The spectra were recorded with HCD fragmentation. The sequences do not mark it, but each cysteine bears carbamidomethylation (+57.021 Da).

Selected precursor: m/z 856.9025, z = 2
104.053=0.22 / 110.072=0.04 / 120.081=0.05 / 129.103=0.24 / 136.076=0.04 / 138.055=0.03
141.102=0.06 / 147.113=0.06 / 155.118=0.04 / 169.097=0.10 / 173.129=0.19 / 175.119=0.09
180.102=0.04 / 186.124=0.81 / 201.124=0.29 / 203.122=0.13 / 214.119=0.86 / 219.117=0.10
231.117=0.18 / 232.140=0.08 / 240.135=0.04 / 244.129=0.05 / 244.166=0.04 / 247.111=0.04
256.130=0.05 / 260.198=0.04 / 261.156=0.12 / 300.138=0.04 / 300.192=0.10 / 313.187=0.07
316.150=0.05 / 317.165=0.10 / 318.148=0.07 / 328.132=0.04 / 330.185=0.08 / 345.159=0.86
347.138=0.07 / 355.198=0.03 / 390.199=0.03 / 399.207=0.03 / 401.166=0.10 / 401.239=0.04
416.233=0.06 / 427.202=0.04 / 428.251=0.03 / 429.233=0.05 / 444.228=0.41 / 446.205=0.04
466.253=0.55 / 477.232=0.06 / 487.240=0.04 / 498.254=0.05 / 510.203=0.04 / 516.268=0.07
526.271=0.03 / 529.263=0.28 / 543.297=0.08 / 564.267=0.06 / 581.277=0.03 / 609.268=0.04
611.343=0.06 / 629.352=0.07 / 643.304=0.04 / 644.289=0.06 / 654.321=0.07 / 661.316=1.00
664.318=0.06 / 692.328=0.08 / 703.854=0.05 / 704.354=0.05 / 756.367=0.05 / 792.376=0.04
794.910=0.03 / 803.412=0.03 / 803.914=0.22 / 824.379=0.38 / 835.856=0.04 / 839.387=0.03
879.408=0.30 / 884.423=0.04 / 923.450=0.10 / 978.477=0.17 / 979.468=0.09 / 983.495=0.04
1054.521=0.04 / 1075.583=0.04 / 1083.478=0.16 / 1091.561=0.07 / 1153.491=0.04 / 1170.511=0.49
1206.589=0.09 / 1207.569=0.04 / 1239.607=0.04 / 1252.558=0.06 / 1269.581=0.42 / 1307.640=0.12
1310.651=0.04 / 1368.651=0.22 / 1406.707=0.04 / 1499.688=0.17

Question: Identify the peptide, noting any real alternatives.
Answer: NVMVVSCVYPSSEKN (very high, 99%)

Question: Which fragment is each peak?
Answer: M immonium at 104.053; Y immonium at 136.076; a2 at 186.124; int VM-CO at 203.122; b2 at 214.119; int VM at 231.117; y2-NH3 at 244.129; y2 at 261.156; a3 at 317.165; b3-NH3 at 328.132; int VMV at 330.185; b3 at 345.159; int VSC at 347.138; y3 at 390.199; int PSSE at 401.166; a4 at 416.233; b4-NH3 at 427.202; b4 at 444.228; int VVSC at 446.205; y4 at 477.232; int SCVY at 510.203; b5-NH3 at 526.271; int PSSEK at 529.263; b5 at 543.297; y5 at 564.267; y6-H2O at 643.304; y6-NH3 at 644.289; y6 at 661.316; y7 at 824.379; y8 at 923.450; y9 at 1083.478; y10-NH3 at 1153.491; y10 at 1170.511; y11-NH3 at 1252.558; y11 at 1269.581; y12 at 1368.651; y13 at 1499.688

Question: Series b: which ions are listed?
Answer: b2, b3, b4 and b5.

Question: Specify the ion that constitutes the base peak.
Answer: The signal at m/z 661.316 corresponds to y6, namely the last 6 residues (PSSEKN), charge 1+.

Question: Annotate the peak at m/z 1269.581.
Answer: The signal at m/z 1269.581 corresponds to y11, namely the last 11 residues (VSCVYPSSEKN), charge 1+.